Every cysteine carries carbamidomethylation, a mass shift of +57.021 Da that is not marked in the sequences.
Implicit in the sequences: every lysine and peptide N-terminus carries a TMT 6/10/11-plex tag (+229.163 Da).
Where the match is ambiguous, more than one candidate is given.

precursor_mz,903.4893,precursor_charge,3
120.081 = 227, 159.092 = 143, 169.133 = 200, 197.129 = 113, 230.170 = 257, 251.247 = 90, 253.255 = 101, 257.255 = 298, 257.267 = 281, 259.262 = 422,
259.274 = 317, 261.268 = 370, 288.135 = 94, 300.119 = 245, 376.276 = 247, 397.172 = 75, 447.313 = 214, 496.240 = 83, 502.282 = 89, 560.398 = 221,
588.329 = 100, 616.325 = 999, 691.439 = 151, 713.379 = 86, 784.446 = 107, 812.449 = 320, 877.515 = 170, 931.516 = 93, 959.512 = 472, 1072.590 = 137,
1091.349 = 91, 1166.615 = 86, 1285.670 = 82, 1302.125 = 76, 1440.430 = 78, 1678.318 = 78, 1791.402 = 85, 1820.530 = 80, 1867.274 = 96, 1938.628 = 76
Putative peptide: GTNNPVFLPSDPVYTWMLAK
How sure: 99%
Modifications: only the fixed ones | Molecular formula: C121[13C]8H196N26[15N]2O33S | Mass error: +0.4 ppm | Protein match: Arachidonate 5-lipoxygenase (MGAL_10B062342, A0A8B6CA31) | Residues: 317-336 | Neutral mass: 2707.446 Da
Peak assignments:
  120.081 imm(F)
  159.092 imm(W)
  169.133 int(PV-CO)
  197.129 int(PV)
  230.170 intact tag
  288.135 int(TW)
  300.119 int(PSD)
  376.276 y1
  397.172 int(PSDP)
  447.313 y2
  496.240 int(PSDPV)
  502.282 b3
  560.398 y3
  588.329 a4
  616.325 b4
  691.439 y4
  713.379 b5
  784.446 a6
  812.449 b6
  877.515 y5
  931.516 a7
  959.512 b7
  1072.590 b8

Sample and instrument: The material is from Mytilus galloprovincialis. Conditions of this sample: material: oocytes; multiplexed conditions: seawater control, DMSO 1.5 M, ethylene glycol 1.5 M, each cryoprotectant with flash freezing or monitored slow freezing; fraction: 8. The peptides result from digestion with trypsin. Run on LTQ Orbitrap Elite.